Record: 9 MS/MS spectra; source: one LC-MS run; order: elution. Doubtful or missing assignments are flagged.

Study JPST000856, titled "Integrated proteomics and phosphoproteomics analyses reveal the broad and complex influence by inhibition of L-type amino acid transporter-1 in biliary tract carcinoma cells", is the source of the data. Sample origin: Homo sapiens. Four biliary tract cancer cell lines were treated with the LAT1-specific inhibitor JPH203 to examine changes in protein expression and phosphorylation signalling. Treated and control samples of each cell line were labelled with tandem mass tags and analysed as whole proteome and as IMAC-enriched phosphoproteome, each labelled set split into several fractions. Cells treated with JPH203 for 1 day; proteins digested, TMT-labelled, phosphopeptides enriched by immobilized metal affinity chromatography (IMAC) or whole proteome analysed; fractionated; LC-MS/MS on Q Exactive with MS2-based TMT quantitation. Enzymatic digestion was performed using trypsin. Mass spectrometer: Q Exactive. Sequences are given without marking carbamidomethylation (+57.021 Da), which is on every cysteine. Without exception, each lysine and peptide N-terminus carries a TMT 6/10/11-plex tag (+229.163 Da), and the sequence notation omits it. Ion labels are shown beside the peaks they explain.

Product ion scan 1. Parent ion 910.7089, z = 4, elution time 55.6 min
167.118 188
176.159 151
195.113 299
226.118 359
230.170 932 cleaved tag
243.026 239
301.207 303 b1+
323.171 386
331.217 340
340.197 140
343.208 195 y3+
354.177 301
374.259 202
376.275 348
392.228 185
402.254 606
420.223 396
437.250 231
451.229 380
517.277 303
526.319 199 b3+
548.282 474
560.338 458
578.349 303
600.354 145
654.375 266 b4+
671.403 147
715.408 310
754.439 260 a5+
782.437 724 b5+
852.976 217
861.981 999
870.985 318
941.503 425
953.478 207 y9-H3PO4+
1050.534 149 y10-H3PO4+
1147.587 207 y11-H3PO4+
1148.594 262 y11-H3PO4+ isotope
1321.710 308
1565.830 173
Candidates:
1) APQQQPPPQQPPPPQPPPQQPPPPPSYS[+79.9663]PAR at M+2 0.60
2) APQQQPPPQQPPPPQPPPQQPPPPPS[+79.9663]YSPAR at M+2 0.15
The doubt is over which residue is modified.

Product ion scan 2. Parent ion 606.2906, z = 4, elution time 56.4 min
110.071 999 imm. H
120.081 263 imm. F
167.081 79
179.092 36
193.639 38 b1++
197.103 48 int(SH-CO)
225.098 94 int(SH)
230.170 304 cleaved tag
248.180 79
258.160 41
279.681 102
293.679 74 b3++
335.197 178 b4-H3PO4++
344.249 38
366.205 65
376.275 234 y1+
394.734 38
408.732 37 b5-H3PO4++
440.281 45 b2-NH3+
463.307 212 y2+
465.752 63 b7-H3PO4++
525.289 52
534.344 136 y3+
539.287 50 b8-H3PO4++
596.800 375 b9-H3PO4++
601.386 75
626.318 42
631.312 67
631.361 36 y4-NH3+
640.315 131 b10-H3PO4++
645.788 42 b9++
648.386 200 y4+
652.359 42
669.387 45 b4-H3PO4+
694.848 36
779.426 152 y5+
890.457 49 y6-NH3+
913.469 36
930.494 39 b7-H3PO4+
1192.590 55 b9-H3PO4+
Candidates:
1) RAET[+79.9663]FGGFDSHQMNASK at M+1 0.98

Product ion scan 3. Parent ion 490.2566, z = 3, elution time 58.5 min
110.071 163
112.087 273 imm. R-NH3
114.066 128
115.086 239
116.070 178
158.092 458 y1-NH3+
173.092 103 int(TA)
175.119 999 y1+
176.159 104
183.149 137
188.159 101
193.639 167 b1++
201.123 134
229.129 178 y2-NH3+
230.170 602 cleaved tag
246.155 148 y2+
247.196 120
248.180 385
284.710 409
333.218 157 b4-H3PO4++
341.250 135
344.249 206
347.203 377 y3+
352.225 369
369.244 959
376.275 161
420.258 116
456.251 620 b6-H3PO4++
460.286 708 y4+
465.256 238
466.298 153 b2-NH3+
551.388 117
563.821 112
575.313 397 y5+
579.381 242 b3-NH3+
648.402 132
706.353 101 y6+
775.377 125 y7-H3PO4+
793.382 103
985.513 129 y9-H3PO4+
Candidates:
1) RPLS[+79.9663]MDLTAR 0.99

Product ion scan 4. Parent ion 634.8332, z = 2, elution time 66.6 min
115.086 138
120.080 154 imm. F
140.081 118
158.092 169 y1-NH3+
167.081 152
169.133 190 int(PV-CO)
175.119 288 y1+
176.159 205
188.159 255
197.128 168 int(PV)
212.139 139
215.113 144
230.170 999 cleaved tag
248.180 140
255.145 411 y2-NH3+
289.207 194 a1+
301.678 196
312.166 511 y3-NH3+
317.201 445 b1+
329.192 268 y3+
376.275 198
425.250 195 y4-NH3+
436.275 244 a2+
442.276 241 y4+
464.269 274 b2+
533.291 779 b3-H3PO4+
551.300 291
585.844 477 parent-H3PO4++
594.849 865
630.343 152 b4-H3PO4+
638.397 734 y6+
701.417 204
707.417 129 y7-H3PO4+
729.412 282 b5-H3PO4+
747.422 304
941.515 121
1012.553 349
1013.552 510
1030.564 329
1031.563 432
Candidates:
1) SFS[+79.9663]PVLGPR 0.99

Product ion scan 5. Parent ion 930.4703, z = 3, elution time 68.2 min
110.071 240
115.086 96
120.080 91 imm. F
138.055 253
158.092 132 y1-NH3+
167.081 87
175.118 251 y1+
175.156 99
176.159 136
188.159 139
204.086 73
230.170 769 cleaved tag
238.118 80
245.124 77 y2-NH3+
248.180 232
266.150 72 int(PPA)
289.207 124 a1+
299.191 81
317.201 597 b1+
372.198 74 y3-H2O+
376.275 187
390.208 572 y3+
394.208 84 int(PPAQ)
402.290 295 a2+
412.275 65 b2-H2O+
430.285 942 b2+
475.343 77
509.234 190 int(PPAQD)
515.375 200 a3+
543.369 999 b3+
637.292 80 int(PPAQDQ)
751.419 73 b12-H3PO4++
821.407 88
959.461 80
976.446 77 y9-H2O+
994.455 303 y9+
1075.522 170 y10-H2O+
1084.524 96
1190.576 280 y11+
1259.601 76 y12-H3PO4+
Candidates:
1) SLLPPAQDQPRS[+79.9663]PVPSAFSDQSR 0.90

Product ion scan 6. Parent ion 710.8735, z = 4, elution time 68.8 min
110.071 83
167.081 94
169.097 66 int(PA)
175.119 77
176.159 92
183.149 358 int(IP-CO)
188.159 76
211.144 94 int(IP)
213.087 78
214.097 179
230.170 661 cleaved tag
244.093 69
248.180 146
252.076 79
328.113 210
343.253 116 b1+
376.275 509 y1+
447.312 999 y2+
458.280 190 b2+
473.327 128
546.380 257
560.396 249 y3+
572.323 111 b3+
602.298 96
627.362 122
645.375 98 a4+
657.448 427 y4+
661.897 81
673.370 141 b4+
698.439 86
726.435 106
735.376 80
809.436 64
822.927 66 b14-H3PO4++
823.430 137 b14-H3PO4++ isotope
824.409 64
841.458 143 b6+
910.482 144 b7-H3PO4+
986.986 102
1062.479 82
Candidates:
1) LDNTPAS[+79.9663]PPRSPAEPNDIPIAK at M+2 0.50
2) LDNTPASPPRS[+79.9663]PAEPNDIPIAK at M+2 0.30
3) LDNTPAS[+79.9663]PPRSPAEPN[+0.9840]DIPIAK at M+1 0.15

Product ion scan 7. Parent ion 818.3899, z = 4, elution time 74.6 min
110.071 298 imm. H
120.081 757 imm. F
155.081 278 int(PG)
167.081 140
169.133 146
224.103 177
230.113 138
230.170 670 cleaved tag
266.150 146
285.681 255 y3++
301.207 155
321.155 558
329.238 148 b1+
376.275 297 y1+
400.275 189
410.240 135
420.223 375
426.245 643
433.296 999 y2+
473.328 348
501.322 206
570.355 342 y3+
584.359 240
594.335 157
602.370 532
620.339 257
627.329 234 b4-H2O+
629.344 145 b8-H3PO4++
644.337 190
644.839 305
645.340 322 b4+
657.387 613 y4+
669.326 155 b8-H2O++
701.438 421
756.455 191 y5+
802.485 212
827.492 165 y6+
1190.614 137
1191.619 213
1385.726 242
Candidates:
1) VNSN[+0.9840]GKES[+79.9663]PGS[+79.9663]SEFFQEAVSHGK 0.80
2) VN[+0.9840]SNGKES[+79.9663]PGS[+79.9663]SEFFQEAVSHGK 0.05

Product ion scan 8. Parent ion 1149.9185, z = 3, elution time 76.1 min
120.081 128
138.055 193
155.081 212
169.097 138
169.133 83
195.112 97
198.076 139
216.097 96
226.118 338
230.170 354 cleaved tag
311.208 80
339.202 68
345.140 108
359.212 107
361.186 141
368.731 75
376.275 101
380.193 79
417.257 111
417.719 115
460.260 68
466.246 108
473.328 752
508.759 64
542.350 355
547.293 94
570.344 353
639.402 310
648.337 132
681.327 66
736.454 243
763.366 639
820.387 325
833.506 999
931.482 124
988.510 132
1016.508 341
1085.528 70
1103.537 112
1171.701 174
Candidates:
1) AEIY[+79.9663]LQGALKNY[+79.9663]LAEGWALPITHTR at M+1 0.20
2) AEIY[+79.9663]LQGALKNYLAEGWALPIT[+79.9663]HTR at M+1 0.20
3) AEIY[+79.9663]LQGALKNYLAEGWALPITHT[+79.9663]R at M+1 0.15
4) ASSAGESNTCPPEIGTSDRTRELQNSPK 0.15

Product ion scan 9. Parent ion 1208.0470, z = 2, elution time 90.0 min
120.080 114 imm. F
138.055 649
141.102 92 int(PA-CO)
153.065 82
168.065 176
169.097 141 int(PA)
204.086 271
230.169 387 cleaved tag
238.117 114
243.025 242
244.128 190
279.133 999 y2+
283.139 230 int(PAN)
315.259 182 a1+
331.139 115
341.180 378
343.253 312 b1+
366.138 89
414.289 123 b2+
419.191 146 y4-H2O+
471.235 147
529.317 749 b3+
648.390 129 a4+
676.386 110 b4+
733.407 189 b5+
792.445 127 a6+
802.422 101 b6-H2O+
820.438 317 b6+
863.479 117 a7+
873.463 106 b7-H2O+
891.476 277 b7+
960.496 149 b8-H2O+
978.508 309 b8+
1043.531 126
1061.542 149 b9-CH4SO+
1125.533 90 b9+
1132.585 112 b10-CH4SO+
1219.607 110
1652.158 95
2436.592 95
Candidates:
1) LADFGSASM[+15.9949]AS[+79.9663]PANSFVGTPY 0.55
2) LADFGSASM[+15.9949]ASPANSFVGT[+79.9663]PY 0.35
3) LADFGSASM[+15.9949]ASPANS[+79.9663]FVGTPY 0.05
The doubt is over which residue is modified.